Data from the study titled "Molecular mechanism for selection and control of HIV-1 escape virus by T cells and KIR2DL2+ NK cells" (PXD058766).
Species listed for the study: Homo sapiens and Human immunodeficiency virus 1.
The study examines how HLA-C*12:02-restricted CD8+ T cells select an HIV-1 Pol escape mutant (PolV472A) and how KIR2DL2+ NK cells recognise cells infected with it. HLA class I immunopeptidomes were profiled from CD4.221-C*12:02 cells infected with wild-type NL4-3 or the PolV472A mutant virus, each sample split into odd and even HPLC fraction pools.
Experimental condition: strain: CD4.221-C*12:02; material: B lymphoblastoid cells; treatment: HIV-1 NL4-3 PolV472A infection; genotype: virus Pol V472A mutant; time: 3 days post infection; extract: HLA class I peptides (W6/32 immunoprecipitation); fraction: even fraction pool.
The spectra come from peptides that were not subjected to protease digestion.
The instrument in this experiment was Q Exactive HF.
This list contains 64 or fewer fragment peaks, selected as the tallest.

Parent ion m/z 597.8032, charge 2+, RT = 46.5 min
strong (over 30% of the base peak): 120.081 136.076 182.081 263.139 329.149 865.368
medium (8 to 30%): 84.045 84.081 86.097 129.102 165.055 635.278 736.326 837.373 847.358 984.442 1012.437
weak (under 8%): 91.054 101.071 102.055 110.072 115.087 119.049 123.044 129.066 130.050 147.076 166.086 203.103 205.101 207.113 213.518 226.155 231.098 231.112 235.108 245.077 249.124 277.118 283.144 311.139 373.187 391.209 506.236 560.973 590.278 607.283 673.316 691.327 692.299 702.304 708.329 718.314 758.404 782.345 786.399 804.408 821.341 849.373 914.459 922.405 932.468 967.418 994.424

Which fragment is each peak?
120.081: imm. F; 263.139: y2; 84.081: imm. K-NH3; 86.097: imm. L/I; 84.045: imm. E-H2O; 102.055: imm. E; 932.468: b9; 166.086: y1; 101.071: imm. Q; 691.327: b7; 373.187: y3-H2O; 673.316: b7-H2O; 804.408: b8; 786.399: b8-H2O; 914.459: b9-H2O; 590.278: b6; 147.076: a2

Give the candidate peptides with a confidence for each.
SSKESATLQPF
Posterior probability: 99%
Other possibilities: none
Likely co-fragmented peptide: YARDETEFY, 2+, precursor 597.26. Ions: 182.081: y1; 235.108: b2; 329.149: y2; 391.209: b3; 506.236: b4; 635.278: b5; 736.326: b6; 865.368: b7; 1012.437: b8